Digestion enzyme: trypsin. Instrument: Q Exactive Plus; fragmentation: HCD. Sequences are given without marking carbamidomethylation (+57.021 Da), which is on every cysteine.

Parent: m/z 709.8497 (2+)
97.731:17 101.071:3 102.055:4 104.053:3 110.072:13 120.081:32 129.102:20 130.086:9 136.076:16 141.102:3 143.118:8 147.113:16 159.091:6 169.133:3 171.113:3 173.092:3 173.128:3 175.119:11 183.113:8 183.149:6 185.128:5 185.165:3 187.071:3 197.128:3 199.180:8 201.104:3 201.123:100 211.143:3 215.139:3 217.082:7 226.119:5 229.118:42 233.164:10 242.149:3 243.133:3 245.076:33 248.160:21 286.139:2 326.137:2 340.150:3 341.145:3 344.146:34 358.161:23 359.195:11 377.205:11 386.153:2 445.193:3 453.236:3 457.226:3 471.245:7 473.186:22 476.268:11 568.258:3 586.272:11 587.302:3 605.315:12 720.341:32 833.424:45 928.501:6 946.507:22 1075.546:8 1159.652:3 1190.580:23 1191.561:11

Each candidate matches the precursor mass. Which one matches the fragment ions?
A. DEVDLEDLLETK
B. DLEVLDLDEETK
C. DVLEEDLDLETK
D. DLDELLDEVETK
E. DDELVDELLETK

The answer is DLDELLDEVETK, option D.

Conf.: 99%
Interpreted peaks: [(147.113, "y1+"), (248.160, "y2+"), (377.205, "y3+"), (476.268, "y4+"), (605.315, "y5+"), (720.341, "y6+"), (833.424, "y7+"), (946.507, "y8+"), (1075.546, "y9+"), (1190.580, "y10+"), (229.118, "b2+"), (344.146, "b3+"), (473.186, "b4+"), (586.272, "b5+"), (129.102, "y1-H2O+"), (130.086, "y1-NH3+"), (359.195, "y3-H2O+"), (587.302, "y5-H2O+"), (928.501, "y8-H2O+"), (326.137, "b3-H2O+"), (568.258, "b5-H2O+"), (201.123, "a2+"), (445.193, "a4+"), (215.139, "int EL-CO"), (217.082, "int DE-CO"), (243.133, "int EL"), (245.076, "int DE"), (340.150, "int LDE-H2O"), (358.161, "int LDE"), (457.226, "int LDEV"), (471.245, "int LDEL"), (102.055, "imm(E)")]